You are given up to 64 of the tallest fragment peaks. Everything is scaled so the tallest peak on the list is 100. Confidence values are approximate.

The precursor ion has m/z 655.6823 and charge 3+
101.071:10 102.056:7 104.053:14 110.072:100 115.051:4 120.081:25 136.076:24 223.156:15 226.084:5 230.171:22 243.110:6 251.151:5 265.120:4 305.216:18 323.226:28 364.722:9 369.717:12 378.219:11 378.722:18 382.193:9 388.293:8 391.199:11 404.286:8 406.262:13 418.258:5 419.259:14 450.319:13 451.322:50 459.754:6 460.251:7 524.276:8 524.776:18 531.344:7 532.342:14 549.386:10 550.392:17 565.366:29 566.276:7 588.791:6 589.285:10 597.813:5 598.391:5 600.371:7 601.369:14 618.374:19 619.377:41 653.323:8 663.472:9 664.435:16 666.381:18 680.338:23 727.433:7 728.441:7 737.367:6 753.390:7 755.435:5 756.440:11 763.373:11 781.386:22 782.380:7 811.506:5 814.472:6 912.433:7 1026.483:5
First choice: (tmtpro)-TC(cam)NTMNQFVNK(tmtpro)
Posterior probability: 99%
Elemental formula: C71[13C]14H139N19[15N]4O25S2; Monoisotopic mass: 1964.0105 Da; Matched intensity: 29%; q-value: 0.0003; From protein: COP9 signalosome complex subunit 6 (Cops6, O88545); Location: 295-305; Species: Mus musculus; Order taken from the database: C2-N3
What each peak is:
101.071 10 imm. Q
102.056 7 ?
104.053 14 imm. M
110.072 100 ?
115.051 4 ?
120.081 25 imm. F
136.076 24 ?
223.156 15 ?
226.084 5 ?
230.171 22 ?
243.110 6 ?
251.151 5 ?
265.120 4 ?
305.216 18 intact tag
323.226 28 ?
364.722 9 ?
369.717 12 ?
378.219 11 ?
378.722 18 ?
382.193 9 ?
388.293 8 ?
391.199 11 ?
404.286 8 ?
406.262 13 b1
418.258 5 ?
419.259 14 ?
450.319 13 ?
451.322 50 y1
459.754 6 ?
460.251 7 ?
524.276 8 ?
524.776 18 ?
531.344 7 ?
532.342 14 ?
549.386 10 ?
550.392 17 ?
565.366 29 y2
566.276 7 ?
588.791 6 ?
589.285 10 ?
597.813 5 ?
598.391 5 ?
600.371 7 ?
601.369 14 ?
618.374 19 ?
619.377 41 ?
653.323 8 ?
663.472 9 ?
664.435 16 y3
666.381 18 ?
680.338 23 b3
727.433 7 ?
728.441 7 ?
737.367 6 ?
753.390 7 a4
755.435 5 ?
756.440 11 ?
763.373 11 b4-H2O
781.386 22 b4
782.380 7 ?
811.506 5 y4
814.472 6 ?
912.433 7 b5
1026.483 5 b6

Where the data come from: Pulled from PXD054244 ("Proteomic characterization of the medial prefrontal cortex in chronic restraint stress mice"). Biological source: Mus musculus. Experimental condition: material: medial prefrontal cortex. Protein cleavage by trypsin. Data were collected on Orbitrap Fusion Lumos.